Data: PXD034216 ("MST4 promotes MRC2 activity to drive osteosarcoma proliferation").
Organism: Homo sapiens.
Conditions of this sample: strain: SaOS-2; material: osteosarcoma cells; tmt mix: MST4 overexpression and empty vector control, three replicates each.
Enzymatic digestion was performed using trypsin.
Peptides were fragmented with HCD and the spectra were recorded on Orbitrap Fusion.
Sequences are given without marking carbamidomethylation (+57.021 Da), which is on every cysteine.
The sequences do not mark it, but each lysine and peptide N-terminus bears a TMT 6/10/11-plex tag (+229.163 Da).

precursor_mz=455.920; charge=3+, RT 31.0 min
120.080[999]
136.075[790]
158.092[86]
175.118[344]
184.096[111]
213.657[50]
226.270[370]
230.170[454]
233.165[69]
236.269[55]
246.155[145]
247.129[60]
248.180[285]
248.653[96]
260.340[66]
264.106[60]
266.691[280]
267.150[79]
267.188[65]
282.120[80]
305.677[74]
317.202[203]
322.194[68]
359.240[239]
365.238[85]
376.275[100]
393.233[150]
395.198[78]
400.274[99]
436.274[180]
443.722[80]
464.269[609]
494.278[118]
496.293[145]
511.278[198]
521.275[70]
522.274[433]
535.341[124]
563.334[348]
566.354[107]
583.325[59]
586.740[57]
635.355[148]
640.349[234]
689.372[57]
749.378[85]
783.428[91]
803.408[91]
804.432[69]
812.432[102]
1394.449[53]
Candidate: SFVYGSHLAR (0.99)
Modified residues: only the fixed ones | Elemental formula: C60[13C]4H97N16[15N]O16 | Matched intensity: 59% | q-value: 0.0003 | From protein: Zinc finger protein 316 (ZNF316, A6NFI3) | Taxon: Homo sapiens | Neutral mass: 1364.738 Da
Peak labels: F immonium at 120.080, Y immonium at 136.075, y1-NH3 at 158.092, y1 at 175.118, intact tag at 230.170, y2 at 246.155, y4²⁺ at 248.653, int. GSH-H2O at 264.106, int. GSH at 282.120, b1 at 317.202, y3 at 359.240, a2 at 436.274, b2 at 464.269, y4 at 496.293, a3 at 535.341, b3 at 563.334, y5 at 583.325, y6 at 640.349, b5 at 783.428, y7 at 803.408